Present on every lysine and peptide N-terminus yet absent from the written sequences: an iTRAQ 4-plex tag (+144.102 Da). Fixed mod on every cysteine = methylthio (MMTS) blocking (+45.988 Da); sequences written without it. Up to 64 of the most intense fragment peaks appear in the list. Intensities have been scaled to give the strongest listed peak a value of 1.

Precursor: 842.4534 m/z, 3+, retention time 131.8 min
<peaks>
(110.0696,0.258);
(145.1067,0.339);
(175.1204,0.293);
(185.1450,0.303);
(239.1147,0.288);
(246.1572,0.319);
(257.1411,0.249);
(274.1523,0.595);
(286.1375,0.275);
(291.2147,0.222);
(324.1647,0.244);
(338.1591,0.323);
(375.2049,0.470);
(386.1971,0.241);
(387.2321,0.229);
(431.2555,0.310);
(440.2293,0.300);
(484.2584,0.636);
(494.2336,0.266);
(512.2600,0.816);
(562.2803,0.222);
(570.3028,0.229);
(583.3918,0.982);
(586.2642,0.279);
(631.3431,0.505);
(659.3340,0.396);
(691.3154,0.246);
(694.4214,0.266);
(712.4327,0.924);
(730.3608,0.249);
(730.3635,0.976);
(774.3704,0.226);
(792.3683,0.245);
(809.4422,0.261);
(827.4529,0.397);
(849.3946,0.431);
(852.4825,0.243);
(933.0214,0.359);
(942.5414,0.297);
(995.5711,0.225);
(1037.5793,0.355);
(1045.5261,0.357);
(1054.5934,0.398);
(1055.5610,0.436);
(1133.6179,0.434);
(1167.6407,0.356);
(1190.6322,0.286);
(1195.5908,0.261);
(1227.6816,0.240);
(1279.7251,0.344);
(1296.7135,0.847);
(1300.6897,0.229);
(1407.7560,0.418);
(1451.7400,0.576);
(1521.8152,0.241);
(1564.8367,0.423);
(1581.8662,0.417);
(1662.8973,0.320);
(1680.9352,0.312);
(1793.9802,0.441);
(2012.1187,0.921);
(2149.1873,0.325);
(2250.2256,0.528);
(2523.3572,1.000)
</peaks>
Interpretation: SAQMETGITVMVPQFVNAGEK, probability 0.90
Formula: C104[13C]6H181N27[15N]2O34S2 | Monoisotopic mass: 2524.2909 Da | Precursor mass error: +18.8 ppm | Intensity explained: 9% | Protein: Elongation factor P (efp, B5EPM9) | Residues: 152-172 | Species: Acidithiobacillus ferrooxidans | Neutral mass: 2524.338 Da | Residues the ladder does not order: S1-M4, I8-V12, P13-E20
Fragment matches: y1 (291.2147), y9 (1133.6179), b4 (562.2803), b5 (691.3154), b6 (792.3683), b7 (849.3946), b6-H2O (774.3704), b9-H2O (1045.5261)

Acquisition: The sample was sourced from Acidithiobacillus ferrooxidans ATCC 53993. Sample details: strain: ATCC 53993; material: cells; itraq mix: control (114), adapted to 100 mM CdSO4 (115), 60 min shock in 75 mM CdSO4 (116). For digestion, trypsin was used. The instrument was TripleTOF 5600.